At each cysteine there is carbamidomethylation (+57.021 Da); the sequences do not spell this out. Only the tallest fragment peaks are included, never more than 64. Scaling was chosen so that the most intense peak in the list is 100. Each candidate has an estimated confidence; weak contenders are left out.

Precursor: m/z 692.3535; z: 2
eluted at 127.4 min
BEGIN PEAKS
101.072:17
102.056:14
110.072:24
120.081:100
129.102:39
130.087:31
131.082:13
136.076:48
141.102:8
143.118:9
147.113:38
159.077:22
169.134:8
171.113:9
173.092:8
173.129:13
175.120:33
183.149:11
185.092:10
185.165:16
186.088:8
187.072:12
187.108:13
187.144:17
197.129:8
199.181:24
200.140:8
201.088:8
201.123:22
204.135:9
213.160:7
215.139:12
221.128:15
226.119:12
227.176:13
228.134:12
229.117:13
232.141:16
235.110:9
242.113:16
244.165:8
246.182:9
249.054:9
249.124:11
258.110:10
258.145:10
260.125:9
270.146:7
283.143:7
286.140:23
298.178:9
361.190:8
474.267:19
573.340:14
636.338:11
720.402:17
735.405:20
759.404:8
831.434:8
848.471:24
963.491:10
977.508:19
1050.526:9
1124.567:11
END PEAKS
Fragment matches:
m/z 175.12: y1 +R
m/z 232.14: y2 +G
m/z 361.19: y3 +E
m/z 474.27: y4 +L
m/z 573.34: y5 +V
m/z 720.40: y6 +F
m/z 848.47: y7 +Q
m/z 977.51: y8 +E
m/z 1124.57: y9 +F
m/z 159.08: b2 +SA
m/z 260.13: b3 +T
m/z 831.43: y7-17
m/z 242.11: b3-18
m/z 131.08: a2
m/z 101.07: imm(Q)
m/z 102.06: imm(E)
m/z 120.08: imm(F)
Hits:
1. SATFEQFVLEGR - 0.99
Mods: none; Elemental formula: C62H94N16O20; Calculated mass: 1382.6830 Da; Precursor mass error: +6.8 ppm; Share of listed intensity explained: 35%; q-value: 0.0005; Protein match: Teneurin-1 (ten-1, G5EGQ6); Taxon: Caenorhabditis elegans; Precursor neutral mass: 1382.692 Da

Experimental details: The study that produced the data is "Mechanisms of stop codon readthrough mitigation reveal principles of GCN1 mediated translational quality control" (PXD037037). The study's record names Caenorhabditis elegans and Homo sapiens. enzyme=trypsin. The instrument was Q Exactive HF, and the fragmentation method was HCD.